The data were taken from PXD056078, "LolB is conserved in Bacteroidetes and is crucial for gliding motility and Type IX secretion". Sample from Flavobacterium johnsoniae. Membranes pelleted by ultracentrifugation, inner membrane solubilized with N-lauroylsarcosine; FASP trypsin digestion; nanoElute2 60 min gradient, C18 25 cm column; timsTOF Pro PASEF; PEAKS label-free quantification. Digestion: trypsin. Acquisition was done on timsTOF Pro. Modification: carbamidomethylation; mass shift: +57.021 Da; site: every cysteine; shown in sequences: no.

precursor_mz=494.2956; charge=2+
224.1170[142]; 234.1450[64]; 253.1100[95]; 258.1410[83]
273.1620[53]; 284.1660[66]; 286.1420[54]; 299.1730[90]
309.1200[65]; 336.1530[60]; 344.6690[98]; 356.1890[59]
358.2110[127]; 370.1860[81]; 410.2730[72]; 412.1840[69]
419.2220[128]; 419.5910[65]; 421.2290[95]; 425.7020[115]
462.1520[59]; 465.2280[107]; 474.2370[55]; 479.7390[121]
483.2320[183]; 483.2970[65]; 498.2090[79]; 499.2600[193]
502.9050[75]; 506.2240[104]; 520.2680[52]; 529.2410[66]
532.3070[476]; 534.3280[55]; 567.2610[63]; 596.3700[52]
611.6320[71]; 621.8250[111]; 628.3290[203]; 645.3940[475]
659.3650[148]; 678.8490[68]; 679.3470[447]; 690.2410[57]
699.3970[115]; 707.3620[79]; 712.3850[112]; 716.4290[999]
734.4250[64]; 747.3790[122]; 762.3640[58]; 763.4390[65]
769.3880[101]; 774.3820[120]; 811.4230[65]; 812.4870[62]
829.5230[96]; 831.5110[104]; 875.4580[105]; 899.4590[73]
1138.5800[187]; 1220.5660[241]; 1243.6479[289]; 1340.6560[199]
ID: ASIAILNASK (confident, 99%)
Modifications: none
Chemical formula: C43H78N12O14
Theoretical neutral mass: 986.5760 Da
Mass error: +0.6 ppm
Cleavages seen: 6 of 9
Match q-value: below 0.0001
Ion assignments: 716.4290 y7, 532.3070 y5, 645.3940 y6, 419.2220 y4, 699.3970 y7-NH3, 829.5230 y8, 299.1730 internal LNA, 258.1410 y5-NH3^2, 234.1450 y2, 812.4870 y8-NH3